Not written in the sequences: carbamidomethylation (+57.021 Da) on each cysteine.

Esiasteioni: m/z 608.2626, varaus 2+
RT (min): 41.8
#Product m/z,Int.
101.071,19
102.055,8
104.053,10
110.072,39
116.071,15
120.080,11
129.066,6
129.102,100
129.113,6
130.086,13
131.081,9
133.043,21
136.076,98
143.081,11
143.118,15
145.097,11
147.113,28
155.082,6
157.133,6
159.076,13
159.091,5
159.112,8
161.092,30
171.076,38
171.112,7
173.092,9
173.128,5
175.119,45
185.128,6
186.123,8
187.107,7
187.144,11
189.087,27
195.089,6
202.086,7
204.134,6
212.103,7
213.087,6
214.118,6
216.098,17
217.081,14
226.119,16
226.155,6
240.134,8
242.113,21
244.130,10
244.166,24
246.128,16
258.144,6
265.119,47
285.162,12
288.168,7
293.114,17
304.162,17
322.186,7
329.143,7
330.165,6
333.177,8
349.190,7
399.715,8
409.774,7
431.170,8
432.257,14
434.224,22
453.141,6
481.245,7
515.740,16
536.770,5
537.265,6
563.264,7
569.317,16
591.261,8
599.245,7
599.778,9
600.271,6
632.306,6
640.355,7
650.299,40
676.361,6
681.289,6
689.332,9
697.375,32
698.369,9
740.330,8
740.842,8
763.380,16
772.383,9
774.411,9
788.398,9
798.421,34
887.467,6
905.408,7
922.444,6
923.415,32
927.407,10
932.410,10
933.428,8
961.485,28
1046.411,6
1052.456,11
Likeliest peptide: YECISETGEK (99%)
Elemental formula: C50H78N12O21S | Theoretical neutral mass: 1214.5125 Da | Precursor error: -1.5 ppm | Cleavages seen: 8 of 9 | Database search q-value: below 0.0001 | From protein: Uncharacterized protein (DPMN_002014, A0A9D4RTF1) | Observed mass: 1214.511 Da | Stretches of unproven order: G8-E9
Marked peaks: 147.11 [y1]; 333.18 [y3]; 434.22 [y4]; 563.26 [y5]; 650.30 [y6]; 763.38 [y7]; 923.42 [y8]; 1052.46 [y9]; 293.11 [b2]; 453.14 [b3]; 129.10 [y1-H2O]; 130.09 [y1-NH3]; 258.14 [y2-H2O]; 905.41 [y8-H2O]; 265.12 [a2]; 330.17 [internal ISE]; 102.06 [immonium E]; 133.04 [immonium C(cam)]; 136.08 [immonium Y]
Another precursor seems to contribute: TSATGGVDKM[Oxidation]TDASQYTGAHKER, charge 4, m/z 607.53; its peaks: 175.12 [y1]; 189.09 [b2]; 304.16 [y2]; 432.26 [y3]; 569.32 [y4]; 640.36 [y5]; 697.38 [y6]; 798.42 [y7]; 961.49 [y8]

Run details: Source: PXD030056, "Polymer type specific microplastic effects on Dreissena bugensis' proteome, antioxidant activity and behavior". Sample from Dreissena rostriformis bugensis. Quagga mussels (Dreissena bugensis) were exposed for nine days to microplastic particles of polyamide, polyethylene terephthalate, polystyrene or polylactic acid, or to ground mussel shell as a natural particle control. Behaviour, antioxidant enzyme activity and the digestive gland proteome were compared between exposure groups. Sample conditions: material: digestive gland. The proteins had been digested by trypsin. MS instrument: Q Exactive HF-X.